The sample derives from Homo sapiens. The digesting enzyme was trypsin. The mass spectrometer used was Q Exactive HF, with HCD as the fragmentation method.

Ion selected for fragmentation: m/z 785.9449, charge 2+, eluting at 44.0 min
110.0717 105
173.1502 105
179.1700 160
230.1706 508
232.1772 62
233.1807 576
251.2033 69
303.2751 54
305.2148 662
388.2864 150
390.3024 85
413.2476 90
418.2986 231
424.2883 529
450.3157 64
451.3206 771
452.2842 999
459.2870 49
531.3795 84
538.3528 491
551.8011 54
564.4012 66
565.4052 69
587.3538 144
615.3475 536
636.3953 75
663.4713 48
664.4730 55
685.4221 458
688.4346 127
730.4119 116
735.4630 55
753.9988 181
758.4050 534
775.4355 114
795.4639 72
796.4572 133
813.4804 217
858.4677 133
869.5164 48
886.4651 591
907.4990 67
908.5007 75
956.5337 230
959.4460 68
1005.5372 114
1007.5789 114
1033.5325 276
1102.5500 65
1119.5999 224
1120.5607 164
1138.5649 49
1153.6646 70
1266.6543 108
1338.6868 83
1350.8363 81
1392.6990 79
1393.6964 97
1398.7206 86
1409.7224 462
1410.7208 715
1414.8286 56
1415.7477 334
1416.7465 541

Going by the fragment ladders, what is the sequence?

Converting the precursor at m/z 785.9449 (2+) to neutral mass gives 1569.875 Da.

The y-ion series, read from the C-terminus, with a start of 19.018 (water plus a proton):
y1 451.3206: +432.3028 = K(+304.21)
y2 538.3528: +87.0322 = S
y3 685.4221: +147.0693 = F
y4 813.4804: +128.0583 = Q
y5 956.5337: +143.0533 = E(+14.02)
y6 1119.5999: +163.0662 = Y
From the last y ion to the intact peptide (MH+): 451.28 = F with the terminal +304.21

The b-ion series, read from the N-terminus, with a start of 1.007 (one proton):
b1 452.2842: +451.2769 = F with the terminal +304.21
b2 615.3475: +163.0633 = Y
b3 758.4050: +143.0575 = E(+14.02)
b4 886.4651: +128.0601 = Q
b5 1033.5325: +147.0674 = F
b6 1120.5607: +87.0282 = S
From the final b ion to the full peptide (MH+, water subtracted): 432.31 = K(+304.21)

The peptide in the match is [TMTpro]-FYE[Methyl]QFSK[TMTpro], at 1569.869 Da by calculation.

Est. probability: 90%
Assignments: 305.21 is whole tag, 424.29 is a(1), 451.32 is y(1), 452.28 is b(1), 538.35 is y(2), 587.35 is a(2), 615.35 is b(2), 685.42 is y(3), 730.41 is a(3), 758.41 is b(3), 795.46 is y(4)-18, 796.46 is y(4)-17, 813.48 is y(4), 858.47 is a(4), 886.47 is b(4), 956.53 is y(5), 1005.54 is a(5), 1033.53 is b(5), 1102.55 is b(6)-18, 1119.60 is y(6), 1120.56 is b(6)